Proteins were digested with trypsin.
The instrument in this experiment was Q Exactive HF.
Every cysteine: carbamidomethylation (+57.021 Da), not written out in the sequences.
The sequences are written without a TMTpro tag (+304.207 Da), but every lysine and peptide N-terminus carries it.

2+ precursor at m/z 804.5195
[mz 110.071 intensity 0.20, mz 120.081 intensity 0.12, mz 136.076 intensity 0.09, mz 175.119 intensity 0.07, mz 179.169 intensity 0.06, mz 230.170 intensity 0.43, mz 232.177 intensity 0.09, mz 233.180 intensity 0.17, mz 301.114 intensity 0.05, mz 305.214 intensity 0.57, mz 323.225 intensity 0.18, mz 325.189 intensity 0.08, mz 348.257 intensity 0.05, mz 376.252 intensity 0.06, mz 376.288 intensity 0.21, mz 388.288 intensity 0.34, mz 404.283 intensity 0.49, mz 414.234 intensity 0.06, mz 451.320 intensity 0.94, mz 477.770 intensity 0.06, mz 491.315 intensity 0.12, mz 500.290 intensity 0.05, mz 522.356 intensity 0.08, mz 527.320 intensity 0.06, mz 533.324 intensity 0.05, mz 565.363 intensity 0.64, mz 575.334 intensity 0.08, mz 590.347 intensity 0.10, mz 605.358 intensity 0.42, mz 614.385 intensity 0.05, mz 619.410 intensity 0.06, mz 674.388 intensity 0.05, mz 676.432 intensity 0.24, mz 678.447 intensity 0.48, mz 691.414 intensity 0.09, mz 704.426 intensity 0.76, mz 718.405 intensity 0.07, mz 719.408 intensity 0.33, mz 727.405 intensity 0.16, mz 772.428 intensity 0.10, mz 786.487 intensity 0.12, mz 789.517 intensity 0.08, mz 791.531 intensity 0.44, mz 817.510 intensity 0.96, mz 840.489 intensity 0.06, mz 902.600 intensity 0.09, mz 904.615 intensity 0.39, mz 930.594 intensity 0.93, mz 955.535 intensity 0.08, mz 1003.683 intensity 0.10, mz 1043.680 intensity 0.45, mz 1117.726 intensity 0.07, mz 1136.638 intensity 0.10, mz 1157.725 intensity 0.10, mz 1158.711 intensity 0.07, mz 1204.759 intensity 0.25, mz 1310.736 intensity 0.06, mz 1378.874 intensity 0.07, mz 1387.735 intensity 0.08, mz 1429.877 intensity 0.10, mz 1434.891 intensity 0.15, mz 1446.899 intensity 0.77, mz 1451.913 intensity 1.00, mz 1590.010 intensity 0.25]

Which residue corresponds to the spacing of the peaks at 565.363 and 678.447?
The distance between the peaks is 113.084, which fits the residue mass of leucine or isoleucine (L/I), 113.084.

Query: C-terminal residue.
K = lysine.

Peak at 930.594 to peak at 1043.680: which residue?
Difference 113.086, in line with leucine or isoleucine (L/I) (residue mass 113.084).

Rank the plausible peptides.
1. VSNVLLINK [secure]

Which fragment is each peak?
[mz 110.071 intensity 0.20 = ?, mz 120.081 intensity 0.12 = ?, mz 136.076 intensity 0.09 = ?, mz 175.119 intensity 0.07 = ?, mz 179.169 intensity 0.06 = ?, mz 230.170 intensity 0.43 = ?, mz 232.177 intensity 0.09 = ?, mz 233.180 intensity 0.17 = ?, mz 301.114 intensity 0.05 = ?, mz 305.214 intensity 0.57 = cleaved tag, mz 323.225 intensity 0.18 = ?, mz 325.189 intensity 0.08 = ?, mz 348.257 intensity 0.05 = ?, mz 376.252 intensity 0.06 = ?, mz 376.288 intensity 0.21 = a1, mz 388.288 intensity 0.34 = ?, mz 404.283 intensity 0.49 = b1, mz 414.234 intensity 0.06 = SNVL internal, mz 451.320 intensity 0.94 = y1, mz 477.770 intensity 0.06 = ?, mz 491.315 intensity 0.12 = b2, mz 500.290 intensity 0.05 = ?, mz 522.356 intensity 0.08 = ?, mz 527.320 intensity 0.06 = ?, mz 533.324 intensity 0.05 = ?, mz 565.363 intensity 0.64 = y2, mz 575.334 intensity 0.08 = ?, mz 590.347 intensity 0.10 = ?, mz 605.358 intensity 0.42 = b3, mz 614.385 intensity 0.05 = ?, mz 619.410 intensity 0.06 = ?, mz 674.388 intensity 0.05 = ?, mz 676.432 intensity 0.24 = a4, mz 678.447 intensity 0.48 = y3, mz 691.414 intensity 0.09 = ?, mz 704.426 intensity 0.76 = b4, mz 718.405 intensity 0.07 = ?, mz 719.408 intensity 0.33 = ?, mz 727.405 intensity 0.16 = ?, mz 772.428 intensity 0.10 = ?, mz 786.487 intensity 0.12 = ?, mz 789.517 intensity 0.08 = a5, mz 791.531 intensity 0.44 = y4, mz 817.510 intensity 0.96 = b5, mz 840.489 intensity 0.06 = ?, mz 902.600 intensity 0.09 = a6, mz 904.615 intensity 0.39 = y5, mz 930.594 intensity 0.93 = b6, mz 955.535 intensity 0.08 = ?, mz 1003.683 intensity 0.10 = y6, mz 1043.680 intensity 0.45 = b7, mz 1117.726 intensity 0.07 = y7, mz 1136.638 intensity 0.10 = ?, mz 1157.725 intensity 0.10 = b8, mz 1158.711 intensity 0.07 = ?, mz 1204.759 intensity 0.25 = y8, mz 1310.736 intensity 0.06 = ?, mz 1378.874 intensity 0.07 = ?, mz 1387.735 intensity 0.08 = ?, mz 1429.877 intensity 0.10 = ?, mz 1434.891 intensity 0.15 = ?, mz 1446.899 intensity 0.77 = ?, mz 1451.913 intensity 1.00 = ?, mz 1590.010 intensity 0.25 = ?]

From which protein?
Guanine deaminase (Gda, Q9WTT6), residues 349 to 357.

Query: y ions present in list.
y1, y2, y3, y4, y5, y6, y7 and y8.